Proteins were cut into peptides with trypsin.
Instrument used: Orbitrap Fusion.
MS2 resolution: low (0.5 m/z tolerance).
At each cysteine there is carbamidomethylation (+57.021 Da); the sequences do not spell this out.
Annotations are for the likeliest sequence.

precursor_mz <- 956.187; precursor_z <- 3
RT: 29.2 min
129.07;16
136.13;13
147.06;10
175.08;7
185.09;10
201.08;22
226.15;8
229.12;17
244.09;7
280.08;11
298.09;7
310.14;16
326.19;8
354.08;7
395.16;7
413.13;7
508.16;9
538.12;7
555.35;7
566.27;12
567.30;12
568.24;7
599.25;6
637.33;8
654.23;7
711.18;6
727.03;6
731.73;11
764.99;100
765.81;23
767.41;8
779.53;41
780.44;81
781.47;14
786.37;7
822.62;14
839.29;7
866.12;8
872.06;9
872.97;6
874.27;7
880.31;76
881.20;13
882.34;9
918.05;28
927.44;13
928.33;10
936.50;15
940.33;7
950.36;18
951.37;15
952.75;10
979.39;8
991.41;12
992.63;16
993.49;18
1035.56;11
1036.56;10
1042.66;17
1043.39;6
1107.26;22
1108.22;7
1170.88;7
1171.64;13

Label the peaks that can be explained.
- y1 +K, 147.06
- y2 +Y, 310.14
- y8, 991.41
- y14++, 764.99
- y15++ +D, 822.62
- y16++ +V, 872.06
- y17++ +E, 936.50
- y18++ +I, 993.49
- y19++ +V, 1042.66
- y20++ +E, 1107.26
- y24+++, 880.31
- y25+++ +L, 918.05
- b2 +DL, 229.12
- b3 +P, 326.19
- b4 +S, 413.13
- b6 +IK, 654.23
- y1-H2O, 129.07
- y17-H2O++, 927.44
- b4-H2O, 395.16
- b5-H2O, 508.16
- a2, 201.08
- a3, 298.09
- precursor-H2O+++, 950.36
- immonium Y, 136.13

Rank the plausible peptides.
DLPSIKEVIEVDPSAGPKPLTIQEYK
Reliability: firm
Lower-ranked matches: none

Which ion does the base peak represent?
m/z 764.99 is labelled y14++, which refers to the last 14 residues (PSAGPKPLTIQEYK), charge 2+.

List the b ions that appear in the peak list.
b2, b3, b4 and b6.